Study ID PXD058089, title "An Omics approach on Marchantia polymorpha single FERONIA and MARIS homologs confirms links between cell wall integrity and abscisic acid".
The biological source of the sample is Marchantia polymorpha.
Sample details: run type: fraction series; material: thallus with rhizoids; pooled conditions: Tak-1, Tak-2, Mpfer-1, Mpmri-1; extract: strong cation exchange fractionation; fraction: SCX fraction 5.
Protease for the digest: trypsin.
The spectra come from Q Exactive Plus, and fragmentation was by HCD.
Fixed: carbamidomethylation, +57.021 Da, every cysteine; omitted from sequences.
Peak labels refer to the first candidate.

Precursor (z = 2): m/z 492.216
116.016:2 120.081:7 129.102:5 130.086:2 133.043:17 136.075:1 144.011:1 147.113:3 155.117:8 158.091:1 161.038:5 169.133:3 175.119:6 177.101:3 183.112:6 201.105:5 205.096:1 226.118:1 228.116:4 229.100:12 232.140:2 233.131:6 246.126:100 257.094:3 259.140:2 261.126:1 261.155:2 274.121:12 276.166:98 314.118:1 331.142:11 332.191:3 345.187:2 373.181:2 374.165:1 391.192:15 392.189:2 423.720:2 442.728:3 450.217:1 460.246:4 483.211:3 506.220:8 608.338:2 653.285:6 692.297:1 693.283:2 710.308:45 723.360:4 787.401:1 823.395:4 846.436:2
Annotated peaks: 175.119 -> y1 +R; 276.166 -> y2 +T; 391.192 -> y3 +N(+0.98); 506.220 -> y4 +D; 653.285 -> y5 +F; 710.308 -> y6 +G; 823.395 -> y7 +L; 274.121 -> b2 +CL; 331.142 -> b3 +G; 158.091 -> y1-NH3; 259.140 -> y2-NH3; 373.181 -> y3-H2O; 374.165 -> y3-NH3; 692.297 -> y6-H2O; 693.283 -> y6-NH3; 133.043 -> a1; 246.126 -> a2; 483.211 -> parent-H2O++; 177.101 -> GF-CO internal; 205.096 -> GF internal; 120.081 -> Imm-F
Sequence: CLGFDN(+0.98)TR
Confidence in the match: 0.99
PTMs: deamidation on N6; Elemental formula: C40H62N12O15S; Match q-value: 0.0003; Order not shown by the fragments: none